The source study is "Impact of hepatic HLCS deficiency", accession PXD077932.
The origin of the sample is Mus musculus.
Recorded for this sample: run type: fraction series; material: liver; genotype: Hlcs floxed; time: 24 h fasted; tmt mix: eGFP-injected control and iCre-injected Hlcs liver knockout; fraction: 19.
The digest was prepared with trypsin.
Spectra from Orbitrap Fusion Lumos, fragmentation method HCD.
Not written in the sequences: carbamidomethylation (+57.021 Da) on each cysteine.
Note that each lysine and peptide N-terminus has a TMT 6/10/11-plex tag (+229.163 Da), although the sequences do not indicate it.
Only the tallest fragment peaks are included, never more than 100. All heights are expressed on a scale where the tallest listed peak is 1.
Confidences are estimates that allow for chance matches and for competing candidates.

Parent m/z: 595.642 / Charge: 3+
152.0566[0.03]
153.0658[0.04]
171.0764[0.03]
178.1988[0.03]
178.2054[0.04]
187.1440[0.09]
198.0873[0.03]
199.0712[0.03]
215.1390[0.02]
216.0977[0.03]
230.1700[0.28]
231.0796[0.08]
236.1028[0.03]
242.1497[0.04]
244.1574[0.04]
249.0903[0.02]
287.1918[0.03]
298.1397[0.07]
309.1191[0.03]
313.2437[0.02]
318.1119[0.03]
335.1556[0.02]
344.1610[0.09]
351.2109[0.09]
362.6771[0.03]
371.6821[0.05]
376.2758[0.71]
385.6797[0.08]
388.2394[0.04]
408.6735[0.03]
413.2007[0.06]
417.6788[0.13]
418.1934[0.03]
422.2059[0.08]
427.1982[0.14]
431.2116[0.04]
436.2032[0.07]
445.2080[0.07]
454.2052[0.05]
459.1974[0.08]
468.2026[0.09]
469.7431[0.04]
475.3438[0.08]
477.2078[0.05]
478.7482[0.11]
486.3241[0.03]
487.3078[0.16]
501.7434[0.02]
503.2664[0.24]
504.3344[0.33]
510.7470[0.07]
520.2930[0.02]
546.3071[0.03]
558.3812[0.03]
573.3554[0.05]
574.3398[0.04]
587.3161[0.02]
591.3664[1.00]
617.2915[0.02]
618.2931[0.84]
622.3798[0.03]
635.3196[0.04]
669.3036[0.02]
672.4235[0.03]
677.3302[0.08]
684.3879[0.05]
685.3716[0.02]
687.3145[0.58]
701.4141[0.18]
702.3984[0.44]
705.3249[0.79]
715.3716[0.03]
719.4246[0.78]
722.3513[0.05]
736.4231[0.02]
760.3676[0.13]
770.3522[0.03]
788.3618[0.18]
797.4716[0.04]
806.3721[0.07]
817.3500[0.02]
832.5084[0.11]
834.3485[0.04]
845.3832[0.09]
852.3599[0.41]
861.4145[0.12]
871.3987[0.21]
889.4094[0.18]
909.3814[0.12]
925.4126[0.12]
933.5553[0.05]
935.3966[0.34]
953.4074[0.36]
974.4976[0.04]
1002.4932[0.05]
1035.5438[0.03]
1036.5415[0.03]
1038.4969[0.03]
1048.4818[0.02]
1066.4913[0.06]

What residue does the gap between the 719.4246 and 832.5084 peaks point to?
Gap 113.0838: leucine or isoleucine (L/I), residue mass 113.0841.

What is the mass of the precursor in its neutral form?
1783.904 Da. Working: subtract the proton mass 1.00728 from the m/z, then multiply by 3.

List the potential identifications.
1. GTDDSM[Oxidation]TLQSQK, confident

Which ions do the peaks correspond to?
591.3664 -> y3+ | 618.2931 -> b4+ | 705.3249 -> b5+ | 719.4246 -> y4+ | 376.2758 -> y1+ | 687.3145 -> b5-H2O+ | 702.3984 -> y4-NH3+ | 852.3599 -> b6+ | 953.4074 -> b7+ | 935.3966 -> b7-H2O+ | 504.3344 -> y2+ | 230.1700 -> tag ion | 503.2664 -> b3+ | 701.4141 -> y4-H2O+ | 788.3618 -> b6-CH4SO+ | 889.4094 -> b7-CH4SO+ | 487.3078 -> y2-NH3+ | 925.4126 -> a7+ | 832.5084 -> y5+ | 187.1440 -> internal TL-CO | 351.2109 -> y4-H2O++ | 677.3302 -> a5+ | 231.0796 -> internal M[Oxidation]T-H2O | 1066.4913 -> b8+ | 933.5553 -> y6+ | 573.3554 -> y3-H2O+ | 1002.4932 -> b8-CH4SO+ | 242.1497 -> internal LQ | 388.2394 -> b2+ | 244.1574 -> y2-NH3++ | 574.3398 -> y3-NH3+ | 834.3485 -> b6-H2O+ | 486.3241 -> y2-H2O+ | 198.0873 -> internal QS-H2O | 216.0977 -> internal QS | 1038.4969 -> a8+ | 287.1918 -> b1+ | 215.1390 -> internal TL | 249.0903 -> internal M[Oxidation]T | 1048.4818 -> b8-H2O+

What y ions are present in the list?
y1, y2, y3, y4, y5 and y6.

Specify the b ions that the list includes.
b1, b2, b3, b4, b5, b6, b7 and b8.

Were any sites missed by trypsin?
No site was missed.

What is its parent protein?
Histone deacetylase complex subunit SAP18 (Sap18, O55128), residues 115 to 126 (other genes whose proteins hold it: 1).